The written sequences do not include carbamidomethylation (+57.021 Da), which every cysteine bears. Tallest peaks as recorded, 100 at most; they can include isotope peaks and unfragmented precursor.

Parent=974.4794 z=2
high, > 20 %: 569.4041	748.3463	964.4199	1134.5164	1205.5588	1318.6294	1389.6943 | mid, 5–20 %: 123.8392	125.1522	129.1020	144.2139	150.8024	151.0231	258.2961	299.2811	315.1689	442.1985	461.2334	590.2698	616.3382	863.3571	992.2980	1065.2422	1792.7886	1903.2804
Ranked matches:
  DSLSGVALAGLTDGTEEANK	high
Calculated mass: 1946.9433 Da | Bonds covered: 9 of 19 | Taxon: Trichoplusia ni | Observed mass: 1946.944 Da | Residues whose order the peaks leave open: D1-V6, G10-L11, G14-T15, E17-K20
Fragment matches:
| m/z | ion |
|---|---|
| 129.1020 | y1-H2O |
| 315.1689 | y3-NH3 |
| 442.1985 | b5-H2O |
| 461.2334 | y4 |
| 590.2698 | y5 |
| 748.3463 | y7 |
| 863.3571 | y8 |
| 964.4199 | y9 |
| 1134.5164 | y11 |
| 1205.5588 | y12 |
| 1318.6294 | y13 |
| 1389.6943 | y14 |

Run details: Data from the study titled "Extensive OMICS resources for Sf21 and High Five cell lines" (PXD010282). Organisms in this study: Spodoptera frugiperda and Trichoplusia ni. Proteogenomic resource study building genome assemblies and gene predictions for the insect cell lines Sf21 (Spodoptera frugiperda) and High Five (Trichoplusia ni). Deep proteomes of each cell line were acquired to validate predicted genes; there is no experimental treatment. Recorded for this sample: strain: High Five; material: cells; extract: tryptic peptides, high pH reversed-phase prefractionated; method: MaxQuant Andromeda peak list, HCD FTMS. The enzyme used for digestion was trypsin. The software merged each recognised isotope cluster into one peak at charge 1.